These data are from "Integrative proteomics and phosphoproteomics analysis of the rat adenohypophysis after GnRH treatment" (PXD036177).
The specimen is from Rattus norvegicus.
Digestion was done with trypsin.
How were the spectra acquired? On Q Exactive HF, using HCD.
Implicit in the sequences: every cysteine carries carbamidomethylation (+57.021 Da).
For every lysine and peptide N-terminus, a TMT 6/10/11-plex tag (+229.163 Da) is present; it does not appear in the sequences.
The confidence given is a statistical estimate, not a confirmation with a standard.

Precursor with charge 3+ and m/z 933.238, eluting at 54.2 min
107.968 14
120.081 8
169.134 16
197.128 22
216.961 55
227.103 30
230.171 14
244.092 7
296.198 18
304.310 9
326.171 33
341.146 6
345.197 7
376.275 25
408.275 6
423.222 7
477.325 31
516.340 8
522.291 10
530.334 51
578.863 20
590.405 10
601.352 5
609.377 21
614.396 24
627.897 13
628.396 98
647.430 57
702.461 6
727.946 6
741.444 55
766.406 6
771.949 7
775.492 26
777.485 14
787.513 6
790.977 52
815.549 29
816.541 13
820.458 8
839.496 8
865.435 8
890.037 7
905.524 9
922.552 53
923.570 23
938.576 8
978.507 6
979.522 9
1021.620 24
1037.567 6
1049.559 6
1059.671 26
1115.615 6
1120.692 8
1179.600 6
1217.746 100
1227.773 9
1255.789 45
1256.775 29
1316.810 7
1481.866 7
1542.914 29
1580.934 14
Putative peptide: DKIPFPVPEVPVVFQGLTK (confidence 0.99)
Formula: C126[13C]12H220N25[15N]3O32 | Cleavages seen: 16 of 18 | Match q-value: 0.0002
Assigned peaks:
y1 376.275
y2 477.325
y3 590.405
y4 647.430
y5 775.492
y6 922.552
y7 1021.620
y8 1120.692
y9 1217.746
y9 2+ 609.377
y10 1316.810
y12 1542.914
y12 2+ 771.949
b1 345.197
b2 702.461
b3 815.549
b3 2+ 408.275
b5 1059.671
b5 2+ 530.334
b6 2+ 578.863
b7 1255.789
b7 2+ 628.396
b9 1481.866
b9 2+ 741.444
b10 1580.934
b10 2+ 790.977
b11 2+ 839.496
b13 2+ 938.576
y6-NH3 905.524
internal-PV-CO 169.134
internal-PV 197.128
internal-PE 227.103
internal-VPV 296.198
internal-VPE 326.171
internal-PVPE 423.222
internal-PVPEV 522.291
imm F 120.081
whole tag 230.171